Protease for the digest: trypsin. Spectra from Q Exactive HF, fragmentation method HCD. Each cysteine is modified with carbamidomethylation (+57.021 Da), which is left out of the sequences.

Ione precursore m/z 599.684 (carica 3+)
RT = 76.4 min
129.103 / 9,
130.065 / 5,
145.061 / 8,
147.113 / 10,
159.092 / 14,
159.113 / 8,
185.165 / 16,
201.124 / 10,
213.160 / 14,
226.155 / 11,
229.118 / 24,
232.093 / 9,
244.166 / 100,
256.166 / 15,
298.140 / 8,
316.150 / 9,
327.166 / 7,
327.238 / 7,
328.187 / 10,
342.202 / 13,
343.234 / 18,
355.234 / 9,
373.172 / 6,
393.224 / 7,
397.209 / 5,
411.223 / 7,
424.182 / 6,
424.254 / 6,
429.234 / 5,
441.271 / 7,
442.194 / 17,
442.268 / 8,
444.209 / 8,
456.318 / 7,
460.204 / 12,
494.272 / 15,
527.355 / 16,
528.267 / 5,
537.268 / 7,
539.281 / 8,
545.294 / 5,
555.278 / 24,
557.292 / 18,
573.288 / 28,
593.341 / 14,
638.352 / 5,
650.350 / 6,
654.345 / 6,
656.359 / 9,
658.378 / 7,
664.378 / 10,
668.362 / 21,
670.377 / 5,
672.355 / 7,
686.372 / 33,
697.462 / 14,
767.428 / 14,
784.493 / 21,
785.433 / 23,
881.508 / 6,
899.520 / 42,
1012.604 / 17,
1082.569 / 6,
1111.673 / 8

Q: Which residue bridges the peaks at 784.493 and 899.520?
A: Observed difference: 115.027. Matching residue: aspartate (D). Residue mass: 115.027.

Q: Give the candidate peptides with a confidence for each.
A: SGSIDLIVIDSVAALVPK [99%]

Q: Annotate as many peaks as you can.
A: 147.113 is y1, 244.166 is y2, 343.234 is y3, 456.318 is y4, 527.355 is y5, 697.462 is y7, 784.493 is y8, 899.520 is y9, 1012.604 is y10, 1111.673 is y11, 145.061 is b2, 232.093 is b3, 460.204 is b5, 573.288 is b6, 686.372 is b7, 129.103 is y1-18, 226.155 is y2-18, 881.508 is y9-18, 327.166 is b4-18, 442.194 is b5-18, 555.278 is b6-18, 668.362 is b7-18, 767.428 is b8-18, 1082.569 is b11-18, 545.294 is a6, 658.378 is a7, 185.165 is internal-IV-28, 201.124 is internal-SI, 213.160 is internal-IV, 229.118 is internal-ID, 256.166 is internal-AAL, 298.140 is internal-SID-18, 316.150 is internal-SID, 328.187 is internal-VID, 342.202 is internal-IDL, 355.234 is internal-VAAL, 373.172 is internal-GSID, 429.234 is internal-SIDL, 441.271 is internal-DLIV
Probably mixed in: ADWDAYLDWAVTAFR/3 at m/z 600.62, with 393.224 is y3, 494.272 is y4, 593.341 is y5, 664.378 is y6